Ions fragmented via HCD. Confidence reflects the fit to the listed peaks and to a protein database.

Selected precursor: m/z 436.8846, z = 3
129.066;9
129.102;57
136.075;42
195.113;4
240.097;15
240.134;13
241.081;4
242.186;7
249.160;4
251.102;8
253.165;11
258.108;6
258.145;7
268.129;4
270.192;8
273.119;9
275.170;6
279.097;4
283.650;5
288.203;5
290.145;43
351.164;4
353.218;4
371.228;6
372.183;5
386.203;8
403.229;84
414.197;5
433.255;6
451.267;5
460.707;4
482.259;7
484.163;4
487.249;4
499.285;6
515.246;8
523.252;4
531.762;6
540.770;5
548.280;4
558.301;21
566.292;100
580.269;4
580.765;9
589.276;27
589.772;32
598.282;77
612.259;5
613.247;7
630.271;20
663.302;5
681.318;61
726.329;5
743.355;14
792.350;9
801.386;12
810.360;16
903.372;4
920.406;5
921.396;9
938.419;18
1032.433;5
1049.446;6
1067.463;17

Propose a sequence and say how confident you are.
IKEQEDYIRD
Posterior probability: 99%

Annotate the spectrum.
immonium Y (136.075); internal EQ-18 (240.097); internal KE-18 (240.134); b2 (242.186); internal DY-28 (251.102); internal EQ (258.108); internal KE (258.145); internal IR (270.192); y2-17 (273.119); internal DY (279.097); y4^2+ (283.650); y2 (290.145); b3-18 (353.218); b3 (371.228); b6^2+ (372.183); y3-17 (386.203); y3 (403.229); internal YIR (433.255); y7-18^2+ (460.707); b4-17 (482.259); b4 (499.285); internal KEQE (515.246); y4-18 (548.280); y4 (566.292); y9-18^2+ (589.276); y9-17^2+ (589.772); y9^2+ (598.282); y5-18 (663.302); y5 (681.318); b6-17 (726.329); b6 (743.355); y6-18 (792.350); y6 (810.360); y7-18 (920.406); y7-17 (921.396); y7 (938.419); y8-18 (1049.446); y8 (1067.463)

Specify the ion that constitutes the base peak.
Identity of m/z 566.292: y4 - the last 4 residues (YIRD), charge 1+.